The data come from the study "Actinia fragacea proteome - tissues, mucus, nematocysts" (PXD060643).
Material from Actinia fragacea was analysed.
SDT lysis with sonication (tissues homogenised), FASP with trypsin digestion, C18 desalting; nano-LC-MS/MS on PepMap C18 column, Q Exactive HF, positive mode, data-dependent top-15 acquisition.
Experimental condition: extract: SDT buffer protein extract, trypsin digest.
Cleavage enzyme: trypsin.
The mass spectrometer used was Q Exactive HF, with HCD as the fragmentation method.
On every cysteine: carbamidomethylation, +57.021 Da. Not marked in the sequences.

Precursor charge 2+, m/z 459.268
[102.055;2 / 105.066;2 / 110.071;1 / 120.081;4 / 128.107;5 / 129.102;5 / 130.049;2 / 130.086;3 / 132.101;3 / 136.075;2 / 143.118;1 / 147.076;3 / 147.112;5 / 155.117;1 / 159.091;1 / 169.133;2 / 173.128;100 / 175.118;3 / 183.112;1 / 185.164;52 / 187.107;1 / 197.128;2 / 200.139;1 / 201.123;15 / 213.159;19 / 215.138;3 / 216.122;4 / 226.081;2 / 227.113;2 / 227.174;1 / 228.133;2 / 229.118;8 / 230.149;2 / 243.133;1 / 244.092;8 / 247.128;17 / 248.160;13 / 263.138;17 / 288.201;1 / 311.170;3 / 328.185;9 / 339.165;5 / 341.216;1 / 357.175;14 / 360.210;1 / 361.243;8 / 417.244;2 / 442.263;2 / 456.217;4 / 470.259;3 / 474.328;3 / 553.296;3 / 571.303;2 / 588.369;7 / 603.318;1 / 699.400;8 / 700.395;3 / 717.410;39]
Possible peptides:
1. SIENLLTK - 0.99
PTMs: none
Calculated monoisotopic mass: 916.5229 Da
Share of listed intensity explained: 59%
Residues whose order the peaks leave open: S1-I2
Peaks accounted for:
ion	m/z
imm(E)	102.055
y1-H2O	129.102
y1-NH3	130.086
y1	147.112
a2	173.128
b2-H2O	183.112
internal LT-H2O	197.128
internal NL-CO	200.139
b2	201.123
internal LT	215.138
internal EN-H2O	226.081
internal LL	227.174
internal NL	228.133
y2-H2O	230.149
internal IE	243.133
internal EN	244.092
y2	248.160
internal IEN-H2O	339.165
internal NLL	341.216
internal IEN	357.175
y3	361.243
internal NLLT	442.263
internal IENL	470.259
y4	474.328
y5	588.369
y6-H2O	699.400
y6	717.410